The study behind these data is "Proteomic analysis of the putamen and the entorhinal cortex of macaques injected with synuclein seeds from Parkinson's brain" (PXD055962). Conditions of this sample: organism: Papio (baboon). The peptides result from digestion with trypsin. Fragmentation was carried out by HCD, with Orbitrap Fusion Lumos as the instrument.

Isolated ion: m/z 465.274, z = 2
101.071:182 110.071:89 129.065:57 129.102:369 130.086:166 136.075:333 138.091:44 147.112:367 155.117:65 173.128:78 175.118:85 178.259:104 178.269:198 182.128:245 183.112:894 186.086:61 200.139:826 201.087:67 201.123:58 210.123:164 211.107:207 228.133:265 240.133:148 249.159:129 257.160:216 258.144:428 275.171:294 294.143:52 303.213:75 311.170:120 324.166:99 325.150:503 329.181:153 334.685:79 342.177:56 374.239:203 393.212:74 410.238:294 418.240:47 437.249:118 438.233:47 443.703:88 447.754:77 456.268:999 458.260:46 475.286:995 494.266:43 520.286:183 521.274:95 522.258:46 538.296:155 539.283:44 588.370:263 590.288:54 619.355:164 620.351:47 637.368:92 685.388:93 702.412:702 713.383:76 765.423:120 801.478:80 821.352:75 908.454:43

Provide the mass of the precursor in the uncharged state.
Subtract 1.00728 from the m/z and multiply the result by 2: 928.533 Da.

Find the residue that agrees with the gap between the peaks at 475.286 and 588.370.
Delta = 113.084; match: leucine or isoleucine (L/I) (residue mass 113.084).

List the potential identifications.
QVNITVQK
Est. probability: 99%

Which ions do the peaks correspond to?
101.071 a1
129.102 y1-H2O
130.086 y1-NH3
147.112 y1
173.128 internal-TV-CO
183.112 internal-TV-H2O
200.139 a2
201.123 internal-TV
210.123 b2-H2O
211.107 b2-NH3
228.133 b2
257.160 y2-H2O
258.144 y2-NH3
275.171 y2
311.170 internal-NIT-H2O
324.166 b3-H2O
325.150 b3-NH3
329.181 internal-NIT
342.177 b3
374.239 y3
437.249 b4-H2O
438.233 b4-NH3
456.268 precursor-H2O^2+
458.260 y4-NH3
475.286 y4
538.296 b5-H2O
539.283 b5-NH3
588.370 y5
637.368 b6-H2O
685.388 y6-NH3
702.412 y6
765.423 b7-H2O
801.478 y7

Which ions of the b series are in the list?
b2 and b3.

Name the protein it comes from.
Very-long-chain (3R)-3-hydroxyacyl-CoA dehydratase (HACD3, A0A096NMD9, Papio anubis), residues 115 to 122.